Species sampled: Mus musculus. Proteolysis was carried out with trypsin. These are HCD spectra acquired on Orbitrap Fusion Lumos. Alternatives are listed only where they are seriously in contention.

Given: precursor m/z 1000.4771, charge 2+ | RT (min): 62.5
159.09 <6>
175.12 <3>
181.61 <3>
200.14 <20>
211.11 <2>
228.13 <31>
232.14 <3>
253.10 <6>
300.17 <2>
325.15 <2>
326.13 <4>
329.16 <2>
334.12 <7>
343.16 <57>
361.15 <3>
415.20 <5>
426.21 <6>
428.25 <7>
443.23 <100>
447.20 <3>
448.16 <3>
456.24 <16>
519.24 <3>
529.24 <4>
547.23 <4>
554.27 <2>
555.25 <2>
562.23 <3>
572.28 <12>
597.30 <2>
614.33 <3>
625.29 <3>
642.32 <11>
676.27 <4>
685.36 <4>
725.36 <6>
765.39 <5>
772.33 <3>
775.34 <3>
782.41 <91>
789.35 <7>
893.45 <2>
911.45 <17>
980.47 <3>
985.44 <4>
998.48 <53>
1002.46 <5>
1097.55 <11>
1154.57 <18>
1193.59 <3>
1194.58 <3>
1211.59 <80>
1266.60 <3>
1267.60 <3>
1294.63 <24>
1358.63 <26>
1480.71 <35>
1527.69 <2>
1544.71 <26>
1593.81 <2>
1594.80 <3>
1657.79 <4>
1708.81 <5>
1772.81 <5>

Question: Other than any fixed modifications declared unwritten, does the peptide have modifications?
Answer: Yes, the peptide carries oxidation on M6.

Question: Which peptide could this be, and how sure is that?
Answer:
1. NIDIWM[Oxidation]GGVSEPLEPNGR (confidence 99%)

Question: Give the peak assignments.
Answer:
imm(W) 159.09
y1 175.12
a2 200.14
b2-NH3 211.11
b2 228.13
y2 232.14
internal-IW 300.17
b3-H2O 325.15
b3-NH3 326.13
y3-NH3 329.16
internal-WM[Oxidation] 334.12
b3 343.16
internal-M[Oxidation]GGV 361.15
internal-DIW 415.20
y4-NH3 426.21
a4 428.25
y4 443.23
internal-IWM[Oxidation] 447.20
internal-WM[Oxidation]GG 448.16
b4 456.24
y5-H2O 554.27
y5-NH3 555.25
internal-DIWM[Oxidation] 562.23
y5 572.28
y12-H2O(2+) 597.30
a5 614.33
b5-NH3 625.29
b5 642.32
y6 685.36
b6-CH4SO 725.36
y7-NH3 765.39
b6-NH3 772.33
y7 782.41
b6 789.35
y8-H2O 893.45
y8 911.45
y9-H2O 980.47
b9-NH3 985.44
y9 998.48
b9 1002.46
y10 1097.55
y11 1154.57
y12-H2O 1193.59
y12-NH3 1194.58
y12 1211.59
y13-CH4SO 1294.63
y13 1358.63
y14-CH4SO 1480.71
y14-NH3 1527.69
y14 1544.71
y15 1657.79
y16-CH4SO 1708.81
y16 1772.81

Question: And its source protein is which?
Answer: Myeloperoxidase (Mpo, P11247), residues 613 to 630.

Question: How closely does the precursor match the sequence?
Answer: theoretical_mz=1000.4807; error=-3.6 ppm.

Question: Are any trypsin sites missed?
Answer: No, none.